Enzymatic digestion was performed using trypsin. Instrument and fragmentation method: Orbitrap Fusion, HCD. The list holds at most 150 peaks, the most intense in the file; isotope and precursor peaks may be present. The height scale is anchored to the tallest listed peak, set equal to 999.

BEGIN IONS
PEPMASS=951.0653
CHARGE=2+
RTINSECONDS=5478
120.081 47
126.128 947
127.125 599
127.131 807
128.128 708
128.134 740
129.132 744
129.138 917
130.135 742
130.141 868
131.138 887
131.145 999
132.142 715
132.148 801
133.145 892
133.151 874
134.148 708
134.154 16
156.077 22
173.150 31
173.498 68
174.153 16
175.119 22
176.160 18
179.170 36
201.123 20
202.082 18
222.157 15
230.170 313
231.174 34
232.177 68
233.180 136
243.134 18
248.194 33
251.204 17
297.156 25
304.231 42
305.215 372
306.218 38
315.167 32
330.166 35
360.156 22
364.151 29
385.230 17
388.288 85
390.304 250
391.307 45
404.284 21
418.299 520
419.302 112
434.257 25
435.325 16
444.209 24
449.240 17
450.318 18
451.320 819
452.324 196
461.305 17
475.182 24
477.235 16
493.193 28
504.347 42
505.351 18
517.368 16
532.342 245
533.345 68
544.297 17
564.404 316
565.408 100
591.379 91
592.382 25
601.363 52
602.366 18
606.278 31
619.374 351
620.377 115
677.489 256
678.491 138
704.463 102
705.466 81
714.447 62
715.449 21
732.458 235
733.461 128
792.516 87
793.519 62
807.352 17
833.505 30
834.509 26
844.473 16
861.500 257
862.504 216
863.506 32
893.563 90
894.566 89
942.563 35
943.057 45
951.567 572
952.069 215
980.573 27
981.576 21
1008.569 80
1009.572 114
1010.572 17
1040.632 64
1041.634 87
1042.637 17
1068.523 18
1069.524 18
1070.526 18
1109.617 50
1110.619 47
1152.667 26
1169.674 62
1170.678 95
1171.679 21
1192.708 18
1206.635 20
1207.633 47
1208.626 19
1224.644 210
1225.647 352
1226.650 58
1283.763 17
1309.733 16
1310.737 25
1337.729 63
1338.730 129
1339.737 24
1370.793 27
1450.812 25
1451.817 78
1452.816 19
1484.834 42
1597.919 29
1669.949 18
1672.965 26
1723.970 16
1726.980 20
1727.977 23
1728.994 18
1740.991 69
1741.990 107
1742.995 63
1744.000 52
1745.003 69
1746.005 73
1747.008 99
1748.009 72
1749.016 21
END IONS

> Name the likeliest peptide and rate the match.
[TMTpro]-LNSIEFTDIIK[TMTpro], 99%

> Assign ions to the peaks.
131.15 reporter, 126.13 reporter, 129.14 reporter, 133.15 reporter, 131.14 reporter, 133.15 reporter, 130.14 reporter, 451.32 y1, 127.13 reporter, 132.15 reporter, 129.13 reporter, 130.14 reporter, 128.13 reporter, 132.14 reporter, 128.13 reporter, 134.15 reporter, 127.13 reporter, 418.30 b1, 305.22 intact tag, 619.37 b3, 564.40 y2, 861.50 b5, 677.49 y3, 390.30 a1, 532.34 b2, 732.46 b4, 862.50 b5 iso1, 1224.64 b8, 452.32 y1 iso1, 678.49 y3 iso1, 733.46 b4 iso1, 620.38 b3 iso1, 419.30 b1 iso1, 704.46 a4, 565.41 y2 iso1, 591.38 a3, 893.56 y5, 894.57 y5 iso1, 792.52 y4, 705.47 a4 iso1, 1008.57 b6, 533.35 b2 iso1, 1040.63 y6, 1337.73 b9, 714.45 b4-H2O, 1169.67 y7, 793.52 y4 iso1, 601.36 b3-H2O, 1109.62 b7, 1110.62 b7 iso1, 120.08 immonium F, 391.31 a1 iso1, 504.35 a2, 306.22 intact tag iso1, 330.17 internal-SIE, 863.51 b5 iso2, 315.17 internal-NSI, 833.51 a5, 364.15 internal-FTD, 493.19 internal-EFTD, 980.57 a6, 834.51 a5 iso1, 592.38 a3 iso1, 297.16 internal-NSI-H2O, 1450.81 b10, 444.21 internal-NSIE, 715.45 b4-H2O iso1, 981.58 a6 iso1, 1206.64 b8-H2O, 201.12 internal-SI, 602.37 b3-H2O iso1, 505.35 a2 iso1, 243.13 internal-IE, 202.08 internal-NS, 477.24 internal-SIEF, 844.47 b5-NH3, 1309.73 a9, 134.15 reporter

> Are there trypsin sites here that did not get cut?
There are none.

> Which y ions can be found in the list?
y1, y2, y3, y4, y5, y6 and y7.